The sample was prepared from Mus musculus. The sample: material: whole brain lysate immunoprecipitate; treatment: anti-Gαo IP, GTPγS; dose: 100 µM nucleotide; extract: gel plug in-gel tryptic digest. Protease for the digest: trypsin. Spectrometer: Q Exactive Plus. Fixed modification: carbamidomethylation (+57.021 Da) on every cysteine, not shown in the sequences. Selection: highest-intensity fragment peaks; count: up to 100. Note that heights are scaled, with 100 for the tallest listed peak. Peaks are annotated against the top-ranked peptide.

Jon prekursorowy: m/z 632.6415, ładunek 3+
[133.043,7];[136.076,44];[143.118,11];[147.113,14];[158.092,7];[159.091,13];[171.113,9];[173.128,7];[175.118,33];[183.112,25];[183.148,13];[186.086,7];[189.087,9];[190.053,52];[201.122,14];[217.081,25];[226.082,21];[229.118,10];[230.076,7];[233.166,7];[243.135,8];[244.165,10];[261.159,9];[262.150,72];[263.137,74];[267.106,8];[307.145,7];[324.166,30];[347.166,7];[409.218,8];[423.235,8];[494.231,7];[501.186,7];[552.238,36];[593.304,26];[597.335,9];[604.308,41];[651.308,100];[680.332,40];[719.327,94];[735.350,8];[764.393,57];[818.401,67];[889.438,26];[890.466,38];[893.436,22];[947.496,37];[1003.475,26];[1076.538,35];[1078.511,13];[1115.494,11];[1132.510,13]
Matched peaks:
  143.118 int. GL-CO
  158.092 y_1-NH3+
  171.113 int. GL
  175.118 y_1+
  186.086 int. NA
  201.122 int. LD-CO
  229.118 int. LD
  230.076 int. DN
  243.135 int. IE
  262.150 y_2+
  267.106 b_2+
  552.238 b_5+
  604.308 y_5+
  651.308 b_6+
  719.327 y_6+
  764.393 b_7+
  818.401 y_7+
  889.438 y_8+
  893.436 b_8+
  1003.475 y_9+
  1078.511 b_10+
  1115.494 y_10-NH3+
  1132.510 y_10+
Proposed peptides:
1) HEGLDVIENAVDNLDSR | 99%
Modifications: none; Calculated mass: 1894.9021 Da; Precursor error: +0.3 ppm; Organism: Mus musculus; Precursor neutral mass: 1894.903 Da; Order taken from the database: H1-E2, G3-D5, N13-D15